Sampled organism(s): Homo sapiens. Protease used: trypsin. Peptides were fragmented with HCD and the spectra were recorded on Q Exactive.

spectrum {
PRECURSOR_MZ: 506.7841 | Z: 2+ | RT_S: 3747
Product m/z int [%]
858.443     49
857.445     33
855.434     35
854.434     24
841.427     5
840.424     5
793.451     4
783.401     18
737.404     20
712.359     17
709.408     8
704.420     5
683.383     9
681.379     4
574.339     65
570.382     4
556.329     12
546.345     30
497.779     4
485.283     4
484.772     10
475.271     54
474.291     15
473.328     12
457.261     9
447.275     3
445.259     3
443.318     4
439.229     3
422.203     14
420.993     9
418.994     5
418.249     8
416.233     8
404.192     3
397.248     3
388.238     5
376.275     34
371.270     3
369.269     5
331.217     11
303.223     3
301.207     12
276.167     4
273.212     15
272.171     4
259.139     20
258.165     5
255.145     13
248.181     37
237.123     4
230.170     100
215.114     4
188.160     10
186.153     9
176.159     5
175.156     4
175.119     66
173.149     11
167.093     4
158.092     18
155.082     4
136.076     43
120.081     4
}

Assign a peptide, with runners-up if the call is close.
(tmt)-ASSVYTR, 0.99

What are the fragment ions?
| m/z | ion |
|---|---|
| 175.12 | y1 |
| 276.17 | y2 |
| 439.23 | y3 |
| 712.36 | y6 |
| 301.21 | b1 |
| 388.24 | b2 |
| 475.27 | b3 |
| 574.34 | b4 |
| 737.40 | b5 |
| 158.09 | y1-NH3 |
| 259.14 | y2-NH3 |
| 422.20 | y3-NH3 |
| 457.26 | b3-H2O |
| 556.33 | b4-H2O |
| 273.21 | a1 |
| 447.28 | a3 |
| 546.35 | a4 |
| 709.41 | a5 |
| 497.78 | p-H2O++ |
| 136.08 | imm. Y |
| 230.17 | intact tag |

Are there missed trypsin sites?
No, none.

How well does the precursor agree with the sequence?
From the calculated m/z, 506.7849, an error of -1.5 ppm follows.

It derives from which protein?
C-C chemokine receptor type 5 (CCR5, P51681), residues 335 to 341.